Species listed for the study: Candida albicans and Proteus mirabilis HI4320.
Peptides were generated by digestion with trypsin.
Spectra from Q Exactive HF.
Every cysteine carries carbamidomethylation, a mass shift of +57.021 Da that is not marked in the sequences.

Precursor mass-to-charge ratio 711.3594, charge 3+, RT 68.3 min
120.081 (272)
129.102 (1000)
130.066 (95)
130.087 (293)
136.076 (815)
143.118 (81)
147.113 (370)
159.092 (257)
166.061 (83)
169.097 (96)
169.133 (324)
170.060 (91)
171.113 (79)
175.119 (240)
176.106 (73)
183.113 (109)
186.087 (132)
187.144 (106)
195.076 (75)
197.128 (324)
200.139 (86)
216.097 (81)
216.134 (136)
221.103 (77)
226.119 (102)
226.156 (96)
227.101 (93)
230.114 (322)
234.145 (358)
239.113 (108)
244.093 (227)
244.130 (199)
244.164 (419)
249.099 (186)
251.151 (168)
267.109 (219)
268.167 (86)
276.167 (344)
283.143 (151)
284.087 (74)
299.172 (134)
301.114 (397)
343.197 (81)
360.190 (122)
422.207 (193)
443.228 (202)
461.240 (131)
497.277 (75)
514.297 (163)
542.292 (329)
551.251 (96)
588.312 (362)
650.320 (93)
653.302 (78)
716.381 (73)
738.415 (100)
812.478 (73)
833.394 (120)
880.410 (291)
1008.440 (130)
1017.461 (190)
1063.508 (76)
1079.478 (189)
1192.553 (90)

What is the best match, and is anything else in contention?
- KDQGIPVYTIHTEVEGMSK - 0.99

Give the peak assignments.
- y(1)+, 147.113
- y(2)+, 234.145
- y(4)+, 422.207
- y(5)+, 551.251
- y(6)+, 650.320
- y(8)+, 880.410
- y(9)+, 1017.461
- b(2)+, 244.130
- b(5)+, 542.292
- b(7)+, 738.415
- y(1)-H2O+, 129.102
- y(1)-NH3+, 130.087
- b(2)-H2O+, 226.119
- b(2)-NH3+, 227.101
- a(2)+, 216.134
- a(5)+, 514.297
- int. GIP, 268.167
- int. QGI, 299.172
- int. DQG, 301.114
- int. PVY, 360.190
- int. PVYT, 461.240
- Imm-Y, 136.076